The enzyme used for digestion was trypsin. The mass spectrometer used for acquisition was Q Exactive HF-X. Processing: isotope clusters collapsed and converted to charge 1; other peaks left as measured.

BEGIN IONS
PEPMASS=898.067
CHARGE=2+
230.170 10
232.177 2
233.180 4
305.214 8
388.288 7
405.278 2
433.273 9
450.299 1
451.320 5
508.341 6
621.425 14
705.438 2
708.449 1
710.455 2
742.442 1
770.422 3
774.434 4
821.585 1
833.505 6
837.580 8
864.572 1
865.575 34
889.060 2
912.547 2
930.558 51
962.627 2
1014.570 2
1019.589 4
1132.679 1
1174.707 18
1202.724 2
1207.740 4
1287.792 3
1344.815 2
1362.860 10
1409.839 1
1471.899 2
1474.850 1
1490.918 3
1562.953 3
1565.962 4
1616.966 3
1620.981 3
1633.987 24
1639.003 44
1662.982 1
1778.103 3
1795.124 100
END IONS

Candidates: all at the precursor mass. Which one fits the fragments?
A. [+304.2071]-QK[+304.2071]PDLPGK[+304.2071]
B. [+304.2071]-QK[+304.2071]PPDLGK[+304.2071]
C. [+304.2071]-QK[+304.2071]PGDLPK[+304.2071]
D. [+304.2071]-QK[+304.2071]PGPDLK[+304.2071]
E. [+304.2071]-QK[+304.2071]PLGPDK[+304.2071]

Chosen: B ([+304.2071]-QK[+304.2071]PPDLGK[+304.2071]). b and y ions that find a matching peak: 10 for A, 12 for B, 8 for C, 8 for D and 8 for E.

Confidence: 99%
Fragment annotation: 305.214 is tag ion; 405.278 is a1; 433.273 is b1; 451.320 is y1; 508.341 is y2; 621.425 is y3; 742.442 is internal-K[+304.2071]PPD; 833.505 is y5; 837.580 is a2; 865.575 is b2; 889.060 is precursor-H2O^2; 912.547 is y6-H2O; 930.558 is y6; 962.627 is b3; 1174.707 is b5; 1287.792 is b6; 1344.815 is b7; 1362.860 is y7; 1795.124 is precursor